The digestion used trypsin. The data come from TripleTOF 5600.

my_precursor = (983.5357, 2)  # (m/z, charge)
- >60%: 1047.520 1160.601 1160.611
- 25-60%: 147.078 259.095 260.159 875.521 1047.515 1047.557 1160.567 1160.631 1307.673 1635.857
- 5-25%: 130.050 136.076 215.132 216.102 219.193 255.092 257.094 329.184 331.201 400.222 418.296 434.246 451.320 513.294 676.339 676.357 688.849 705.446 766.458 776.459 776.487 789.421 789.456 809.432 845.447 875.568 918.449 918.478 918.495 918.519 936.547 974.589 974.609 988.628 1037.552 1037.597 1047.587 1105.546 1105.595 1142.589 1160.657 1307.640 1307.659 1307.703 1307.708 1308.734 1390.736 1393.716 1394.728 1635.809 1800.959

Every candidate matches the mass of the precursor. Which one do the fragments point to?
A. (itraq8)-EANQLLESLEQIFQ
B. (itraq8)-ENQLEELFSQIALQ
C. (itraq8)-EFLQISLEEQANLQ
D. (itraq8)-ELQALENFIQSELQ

Best fit: B
Count the b and y ions that match: 1 for A, 11 for B, 2 for C and 2 for D.

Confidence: very high
Annotated peaks:
130.050  y1-NH3
147.078  y1
260.159  y2
329.184  int. SQI
331.201  y3
400.222  int. SQIA
676.357  b3
789.421  y7-NH3
789.456  b4
918.478  b5
1047.520  b6
1142.589  b7-H2O
1160.567  y10-NH3
1160.611  b7
1307.673  b8
1394.728  b9
1635.857  b11